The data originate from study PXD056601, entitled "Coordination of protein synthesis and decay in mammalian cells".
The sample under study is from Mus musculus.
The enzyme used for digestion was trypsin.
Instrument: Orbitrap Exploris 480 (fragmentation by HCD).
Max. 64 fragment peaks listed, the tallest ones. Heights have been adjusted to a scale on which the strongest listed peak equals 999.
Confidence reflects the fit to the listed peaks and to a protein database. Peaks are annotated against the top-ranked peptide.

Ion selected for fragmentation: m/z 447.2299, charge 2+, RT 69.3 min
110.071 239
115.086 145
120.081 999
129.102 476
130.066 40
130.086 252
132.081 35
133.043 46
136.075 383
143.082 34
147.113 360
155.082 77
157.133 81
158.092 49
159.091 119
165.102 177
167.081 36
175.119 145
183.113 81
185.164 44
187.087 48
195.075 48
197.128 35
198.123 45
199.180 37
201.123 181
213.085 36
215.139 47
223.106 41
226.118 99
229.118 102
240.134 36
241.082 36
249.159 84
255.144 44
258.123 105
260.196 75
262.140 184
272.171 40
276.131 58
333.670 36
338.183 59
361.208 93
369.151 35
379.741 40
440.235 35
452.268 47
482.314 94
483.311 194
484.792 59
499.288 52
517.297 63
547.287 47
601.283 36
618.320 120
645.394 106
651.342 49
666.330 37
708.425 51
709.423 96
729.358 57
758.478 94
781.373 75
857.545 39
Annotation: 147.113 = y1 | 262.140 = y2 | 361.208 = y3 | 547.287 = y4 | 618.320 = y5 | 276.131 = b2 | 129.102 = y1-H2O | 130.086 = y1-NH3 | 729.358 = y6-NH3 | 258.123 = b2-H2O | 120.081 = immonium F | 159.091 = immonium W
Candidate peptides: {"FQAWVDK": "very strong, 99%"}
Modifications: none; Calculated monoisotopic mass: 892.4443 Da; Precursor mass error: +1.1 ppm; Source protein: Paired amphipathic helix protein Sin3a (Sin3a, Q60520); Location: 1211-1217; Residues the ladder does not order: F1-Q2